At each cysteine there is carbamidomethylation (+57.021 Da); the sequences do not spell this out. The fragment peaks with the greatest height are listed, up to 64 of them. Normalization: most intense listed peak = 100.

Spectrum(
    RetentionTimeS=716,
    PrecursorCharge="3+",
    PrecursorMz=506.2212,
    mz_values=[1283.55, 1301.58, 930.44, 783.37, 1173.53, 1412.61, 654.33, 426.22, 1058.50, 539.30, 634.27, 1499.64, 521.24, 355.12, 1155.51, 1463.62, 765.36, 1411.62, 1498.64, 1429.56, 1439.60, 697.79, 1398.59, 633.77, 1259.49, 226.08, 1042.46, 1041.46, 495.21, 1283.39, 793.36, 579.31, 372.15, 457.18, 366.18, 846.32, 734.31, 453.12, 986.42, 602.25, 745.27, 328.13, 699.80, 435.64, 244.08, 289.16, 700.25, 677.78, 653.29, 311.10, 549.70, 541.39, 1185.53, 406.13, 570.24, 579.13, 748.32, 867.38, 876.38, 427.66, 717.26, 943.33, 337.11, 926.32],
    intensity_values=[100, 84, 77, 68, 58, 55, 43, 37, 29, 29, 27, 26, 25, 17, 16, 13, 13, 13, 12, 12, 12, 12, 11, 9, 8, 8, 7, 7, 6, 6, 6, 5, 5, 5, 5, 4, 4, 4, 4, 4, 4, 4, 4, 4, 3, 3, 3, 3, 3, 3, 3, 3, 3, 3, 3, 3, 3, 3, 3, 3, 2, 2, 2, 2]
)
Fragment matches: 289.16 -> y2 | 426.22 -> y3 | 539.30 -> y4 | 654.33 -> y5 | 783.37 -> y6 | 930.44 -> y7 | 1058.50 -> y8 | 1173.53 -> y9 | 1301.58 -> y10 | 734.31 -> b6 | 765.36 -> y6-H2O | 1041.46 -> y8-NH3 | 521.24 -> y8-NH3 2+ | 1155.51 -> y9-H2O | 1283.55 -> y10-H2O | 1411.62 -> y11-H2O | 1412.61 -> y11-NH3 | 846.32 -> b7-NH3 | 372.15 -> int. QQD | 1042.46 -> y8-NH3 isotope
First choice: SQQDQFEDLHNR
Probability correct: 99%
Alternatives: none found
Chemical formula: C62H93N21O24
Organism: Periconia digitata
Order not shown by the fragments: S1-Q2, N11-R12

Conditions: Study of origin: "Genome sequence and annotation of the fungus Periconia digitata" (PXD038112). Sampled organism(s): Periconia digitata. Sample details: strain: Y3 (CNCM I-4278); material: mycelium. Protein cleavage by trypsin. Acquisition was done on timsTOF Pro.